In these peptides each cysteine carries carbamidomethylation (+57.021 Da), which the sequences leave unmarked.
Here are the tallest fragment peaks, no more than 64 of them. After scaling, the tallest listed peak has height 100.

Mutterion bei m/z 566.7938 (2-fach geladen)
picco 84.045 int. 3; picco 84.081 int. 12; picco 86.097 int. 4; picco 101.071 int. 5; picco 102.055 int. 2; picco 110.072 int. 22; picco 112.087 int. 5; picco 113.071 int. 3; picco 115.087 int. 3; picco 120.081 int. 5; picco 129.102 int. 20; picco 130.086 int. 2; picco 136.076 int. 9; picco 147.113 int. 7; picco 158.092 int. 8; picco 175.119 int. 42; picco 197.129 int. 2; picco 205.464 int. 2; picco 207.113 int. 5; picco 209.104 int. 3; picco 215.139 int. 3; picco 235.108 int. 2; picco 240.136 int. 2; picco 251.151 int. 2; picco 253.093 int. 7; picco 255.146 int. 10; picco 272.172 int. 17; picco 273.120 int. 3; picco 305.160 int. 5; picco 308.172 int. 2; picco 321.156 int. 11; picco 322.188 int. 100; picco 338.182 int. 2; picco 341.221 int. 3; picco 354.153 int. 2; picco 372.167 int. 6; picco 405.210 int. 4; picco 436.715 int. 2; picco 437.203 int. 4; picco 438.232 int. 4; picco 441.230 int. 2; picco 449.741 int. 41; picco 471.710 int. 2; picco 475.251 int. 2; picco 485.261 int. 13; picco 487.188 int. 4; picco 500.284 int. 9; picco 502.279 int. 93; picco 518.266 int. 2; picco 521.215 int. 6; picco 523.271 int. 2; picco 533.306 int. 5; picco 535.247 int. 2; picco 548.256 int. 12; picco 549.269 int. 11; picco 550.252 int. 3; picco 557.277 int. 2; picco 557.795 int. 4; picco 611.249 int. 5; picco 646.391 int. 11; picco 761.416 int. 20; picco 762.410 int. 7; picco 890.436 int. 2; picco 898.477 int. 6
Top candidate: YAHDLKTER
Conf.: firm
Also possible: nothing close
Mods: none
Calculated mass: 1131.5673 Da
Error: +5.1 ppm
Matched intensity: 37%
Cleavages seen: 7 of 8
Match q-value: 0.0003
Source protein: Formin-binding protein 1-like (FNBP1L, Q5T0N5)
Taxon: Homo sapiens
Residues the ladder does not order: T7-E8
Fragment ions: immonium E-H2O = 84.045, immonium K-NH3 = 84.081, immonium L/I = 86.097, immonium E = 102.055, immonium H = 110.072, immonium R-NH3 = 112.087, immonium Y = 136.076, y1-NH3 = 158.092, y1 = 175.119, a2 = 207.113, b2 = 235.108, b3-H2O = 354.153, b3 = 372.167, y3 = 405.210, y7-NH3²⁺ = 441.230, y7²⁺ = 449.741, y8²⁺ = 485.261, b4 = 487.188, y4 = 533.306, y5 = 646.391, y6 = 761.416, y7 = 898.477

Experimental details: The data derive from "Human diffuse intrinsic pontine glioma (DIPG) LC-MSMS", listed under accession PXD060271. The material is from Homo sapiens. The protease used was trypsin. The instrument was Q Exactive HF, and the fragmentation method was HCD.